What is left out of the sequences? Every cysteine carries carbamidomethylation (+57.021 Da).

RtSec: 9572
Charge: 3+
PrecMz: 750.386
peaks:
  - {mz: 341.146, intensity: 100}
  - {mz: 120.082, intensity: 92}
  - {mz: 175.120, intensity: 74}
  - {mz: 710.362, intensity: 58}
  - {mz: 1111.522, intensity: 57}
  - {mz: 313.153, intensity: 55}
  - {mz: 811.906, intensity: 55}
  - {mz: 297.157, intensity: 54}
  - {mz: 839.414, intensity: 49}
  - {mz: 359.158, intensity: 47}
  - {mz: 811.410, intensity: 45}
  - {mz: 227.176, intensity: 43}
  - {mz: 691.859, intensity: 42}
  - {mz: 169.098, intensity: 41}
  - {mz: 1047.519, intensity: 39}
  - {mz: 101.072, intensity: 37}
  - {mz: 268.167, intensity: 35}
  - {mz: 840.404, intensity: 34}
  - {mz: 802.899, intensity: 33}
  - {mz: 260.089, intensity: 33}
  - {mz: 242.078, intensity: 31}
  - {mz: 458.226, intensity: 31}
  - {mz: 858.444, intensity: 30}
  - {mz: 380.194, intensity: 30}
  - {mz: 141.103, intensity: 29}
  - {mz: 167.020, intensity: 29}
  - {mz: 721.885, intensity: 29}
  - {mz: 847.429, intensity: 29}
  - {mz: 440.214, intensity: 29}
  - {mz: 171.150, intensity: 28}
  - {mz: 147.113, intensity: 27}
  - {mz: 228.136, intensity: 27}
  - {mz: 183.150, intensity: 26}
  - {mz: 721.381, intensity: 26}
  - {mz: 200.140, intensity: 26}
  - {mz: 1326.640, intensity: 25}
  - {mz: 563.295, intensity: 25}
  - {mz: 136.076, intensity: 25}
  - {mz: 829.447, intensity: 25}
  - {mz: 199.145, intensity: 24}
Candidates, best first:
1. GDSVVVAPAQTLSNAEFQM[Oxidation]LR - 90%
Mods: oxidation on M19; Matched intensity: 64%; From protein: Carbamoyl-phosphate synthase [ammonia], mitochondrial (CPS1, P31327); Species: Homo sapiens; Precursor neutral mass: 2248.136 Da; Order taken from the database: G1-S3, V6-A7, P8-L12, S13-A15, Q18-L20
Interpreted peaks:
175.120 y1
563.295 y4
710.362 y5
839.414 y6
1111.522 y9
811.410 y14^2
260.089 b3
359.158 b4
458.226 b5
802.899 y14-17^2
242.078 b3-18
341.146 b4-18
440.214 b5-18
141.103 internal AP-28
169.098 internal AP
171.150 internal VV-28
199.145 internal VV
268.167 internal VAP
297.157 internal PAQ
101.072 imm Q
120.082 imm F
811.906 y14^2+i

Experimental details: Sample from Homo sapiens. Fragmented using HCD.